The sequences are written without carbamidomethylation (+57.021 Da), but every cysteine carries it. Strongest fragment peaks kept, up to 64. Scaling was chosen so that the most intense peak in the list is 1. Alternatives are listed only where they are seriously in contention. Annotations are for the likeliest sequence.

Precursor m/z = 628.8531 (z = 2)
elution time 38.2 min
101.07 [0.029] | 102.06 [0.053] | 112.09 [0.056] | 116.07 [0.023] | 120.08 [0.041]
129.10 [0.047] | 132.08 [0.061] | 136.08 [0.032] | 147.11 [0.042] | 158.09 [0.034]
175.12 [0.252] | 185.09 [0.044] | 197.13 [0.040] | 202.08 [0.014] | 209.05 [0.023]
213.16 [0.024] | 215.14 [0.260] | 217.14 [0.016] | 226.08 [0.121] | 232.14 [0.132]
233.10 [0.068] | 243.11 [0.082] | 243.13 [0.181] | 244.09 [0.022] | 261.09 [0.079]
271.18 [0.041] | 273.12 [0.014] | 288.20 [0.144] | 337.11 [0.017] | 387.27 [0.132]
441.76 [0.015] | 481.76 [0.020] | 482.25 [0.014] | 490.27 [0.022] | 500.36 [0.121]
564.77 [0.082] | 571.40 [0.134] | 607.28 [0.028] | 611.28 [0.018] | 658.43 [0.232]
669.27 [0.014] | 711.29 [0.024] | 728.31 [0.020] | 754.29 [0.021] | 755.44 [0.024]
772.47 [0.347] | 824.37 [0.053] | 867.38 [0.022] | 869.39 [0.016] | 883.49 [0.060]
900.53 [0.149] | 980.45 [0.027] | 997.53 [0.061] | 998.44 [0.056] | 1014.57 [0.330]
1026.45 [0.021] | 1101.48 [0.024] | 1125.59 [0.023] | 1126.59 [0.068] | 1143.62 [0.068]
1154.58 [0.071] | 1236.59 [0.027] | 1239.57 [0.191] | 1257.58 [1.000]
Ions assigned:
- 175.12: y1 +R
- 288.20: y2 +L
- 387.27: y3 +V
- 500.36: y4 +L
- 571.40: y5 +A
- 658.43: y6 +S
- 772.47: y7 +N
- 900.53: y8 +Q
- 1014.57: y9 +N
- 1143.62: y10 +E
- 243.13: b2 +IE
- 158.09: y1-NH3
- 271.18: y2-NH3
- 755.44: y7-NH3
- 883.49: y8-NH3
- 441.76: y8-H2O(2+)
- 1126.59: y10-NH3
- 215.14: a2
- 202.08: int(NS)
- 213.16: int(LV)
- 226.08: int(EN-H2O)
- 243.11: int(NQ)
- 244.09: int(EN)
- 273.12: int(NSA)
- 101.07: immonium Q
- 102.06: immonium E
- 112.09: immonium R-NH3
Top hit: IENQNSALVLR
Est. probability: 99%
Alternative assignments: -
Elemental formula: C53H93N17O18
Theoretical neutral mass: 1255.6884 Da
Precursor error: +2.5 ppm
Intensity explained: 54%
Bonds covered: 10 of 10
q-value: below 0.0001
Source protein: Uncharacterized protein (FUT82_15435, A0A0B7GUU1)
Protein positions: 370-380

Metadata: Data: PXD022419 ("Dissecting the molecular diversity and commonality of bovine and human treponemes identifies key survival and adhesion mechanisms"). Sample details: material: cell pellet. The sample was digested using trypsin. Run on Q Exactive.